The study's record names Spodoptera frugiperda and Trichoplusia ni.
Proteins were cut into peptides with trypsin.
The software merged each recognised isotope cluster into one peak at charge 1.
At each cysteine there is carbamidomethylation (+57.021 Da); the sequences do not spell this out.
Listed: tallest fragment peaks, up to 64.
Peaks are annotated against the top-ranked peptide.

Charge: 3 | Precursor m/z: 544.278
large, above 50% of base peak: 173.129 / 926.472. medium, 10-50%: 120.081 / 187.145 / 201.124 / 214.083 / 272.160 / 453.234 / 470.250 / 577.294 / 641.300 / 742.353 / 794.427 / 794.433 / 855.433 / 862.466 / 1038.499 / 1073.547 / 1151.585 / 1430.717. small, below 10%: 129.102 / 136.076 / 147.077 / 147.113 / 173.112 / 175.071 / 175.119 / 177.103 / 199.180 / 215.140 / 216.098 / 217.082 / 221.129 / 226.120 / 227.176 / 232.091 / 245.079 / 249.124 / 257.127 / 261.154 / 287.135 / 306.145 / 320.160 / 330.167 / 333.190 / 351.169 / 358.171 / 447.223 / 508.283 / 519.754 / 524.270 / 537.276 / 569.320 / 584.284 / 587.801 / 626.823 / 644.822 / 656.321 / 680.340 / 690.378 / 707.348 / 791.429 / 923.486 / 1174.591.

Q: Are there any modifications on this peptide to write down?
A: No, none to report.

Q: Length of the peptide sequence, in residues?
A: It contains 16 residues.

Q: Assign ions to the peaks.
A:
* 120.081 = immonium F
* 129.102 = y1-H2O
* 147.113 = y1
* 173.129 = a2
* 187.145 = IT-CO internal
* 201.124 = b2
* 215.140 = IT internal
* 216.098 = NT internal
* 221.129 = TF-CO internal
* 249.124 = TF internal
* 257.127 = AAN internal
* 261.154 = y2
* 272.160 = b3
* 287.135 = ANT internal
* 320.160 = TFA internal
* 447.223 = y4
* 537.276 = y10^2+
* 584.284 = y5
* 587.801 = y11^2+
* 641.300 = y6
* 644.822 = y12^2+
* 680.340 = y13^2+
* 707.348 = y14-NH3^2+
* 742.353 = y7
* 855.433 = y8
* 926.472 = y9
* 1073.547 = y10
* 1174.591 = y11
* 1430.717 = y14

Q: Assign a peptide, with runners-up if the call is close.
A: SLAANTFAITGHGENK (very strong)

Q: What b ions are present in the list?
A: b2 and b3.

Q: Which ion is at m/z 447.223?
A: That's y4 at m/z 447.223, in other words the last 4 residues (GENK), charge 1+.